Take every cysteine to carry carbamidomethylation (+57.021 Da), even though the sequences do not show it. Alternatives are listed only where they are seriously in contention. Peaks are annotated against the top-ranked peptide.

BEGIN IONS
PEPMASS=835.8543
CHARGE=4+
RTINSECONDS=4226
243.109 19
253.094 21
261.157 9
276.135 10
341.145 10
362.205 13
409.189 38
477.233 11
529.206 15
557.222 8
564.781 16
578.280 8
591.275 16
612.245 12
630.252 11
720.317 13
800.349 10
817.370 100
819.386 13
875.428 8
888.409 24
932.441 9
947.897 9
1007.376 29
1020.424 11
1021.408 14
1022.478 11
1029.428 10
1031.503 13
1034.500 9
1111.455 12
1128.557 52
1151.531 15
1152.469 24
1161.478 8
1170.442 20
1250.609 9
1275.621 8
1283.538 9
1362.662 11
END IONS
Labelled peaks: internal NQ 243.11; b2 253.09; y2 261.16; internal PEN 341.15; y7++ 409.19; y4 477.23; b4 529.21; internal PENSE 557.22; y5 591.28; b5-H2O 612.25; b5 630.25; y6 720.32; y7-NH3 800.35; y7 817.37; y8 888.41; b15++ 947.90; b8 1007.38; b16-H2O++ 1020.42; b16++ 1029.43; b18-H2O++ 1152.47; b18++ 1161.48; b9 1170.44
Proposed peptides:
- HDFETFDDYINQMHTYYTMAPENSENK	secure, 99%
Modified residues: none; Monoisotopic mass: 3339.3761 Da; Error: +3.6 ppm; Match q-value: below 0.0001

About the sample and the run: Peptides were generated by digestion with trypsin. Fragmentation technique: HCD.